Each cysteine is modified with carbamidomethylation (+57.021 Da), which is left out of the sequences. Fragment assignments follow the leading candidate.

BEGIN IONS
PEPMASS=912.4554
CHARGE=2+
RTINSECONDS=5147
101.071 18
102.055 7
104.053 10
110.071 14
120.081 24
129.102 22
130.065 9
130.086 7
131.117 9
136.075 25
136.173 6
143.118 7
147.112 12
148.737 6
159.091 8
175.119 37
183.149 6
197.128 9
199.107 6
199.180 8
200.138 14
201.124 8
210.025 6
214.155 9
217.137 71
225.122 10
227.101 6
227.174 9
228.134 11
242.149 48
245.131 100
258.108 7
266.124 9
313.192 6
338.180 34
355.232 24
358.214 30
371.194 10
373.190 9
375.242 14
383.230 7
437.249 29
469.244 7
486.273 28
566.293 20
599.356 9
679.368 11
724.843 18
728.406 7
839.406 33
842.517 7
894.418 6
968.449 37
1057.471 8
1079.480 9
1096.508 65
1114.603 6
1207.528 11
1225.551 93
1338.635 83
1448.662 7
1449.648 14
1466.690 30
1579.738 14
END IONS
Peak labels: 175.119 = y1, 338.180 = y2, 437.249 = y3, 566.293 = y4, 839.406 = y6, 968.449 = y7, 1096.508 = y8, 1225.551 = y9, 1338.635 = y10, 1466.690 = y11, 245.131 = b2, 358.214 = b3, 486.273 = b4, 599.356 = b5, 728.406 = b6, 1079.480 = y8-NH3, 1207.528 = y9-H2O, 724.843 = y11-H2O^2, 469.244 = b4-NH3, 217.137 = a2, 199.180 = internal-LL-CO, 214.155 = internal-LQ-CO, 227.174 = internal-LL, 242.149 = internal-LQ, 258.108 = internal-EQ, 355.232 = internal-LLQ, 371.194 = internal-QLE, 101.071 = immonium Q, 102.055 = immonium E, 104.053 = immonium M, 136.075 = immonium Y
Potential peptides: {"MLLQLEQECLEVYR": "99%"}
Modified residues: only the fixed ones
Molecular formula: C79H130N20O25S2
Calculated monoisotopic mass: 1822.8957 Da
Bonds covered: 11 of 13
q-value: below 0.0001
Protein's organism: Marchantia polymorpha
Measured neutral mass: 1822.896 Da

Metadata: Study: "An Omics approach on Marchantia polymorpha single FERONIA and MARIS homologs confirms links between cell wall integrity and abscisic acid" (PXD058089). The sample derives from Marchantia polymorpha. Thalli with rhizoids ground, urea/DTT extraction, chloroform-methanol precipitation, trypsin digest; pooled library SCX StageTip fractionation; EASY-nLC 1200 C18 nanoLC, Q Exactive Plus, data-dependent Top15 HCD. Experimental condition: run type: fraction series; material: thallus with rhizoids; pooled conditions: Tak-1, Tak-2, Mpfer-1, Mpmri-1; extract: strong cation exchange fractionation; fraction: SCX fraction 8. For digestion, trypsin was used. The peptide ions were fragmented by HCD; the mass spectrometer was Q Exactive Plus.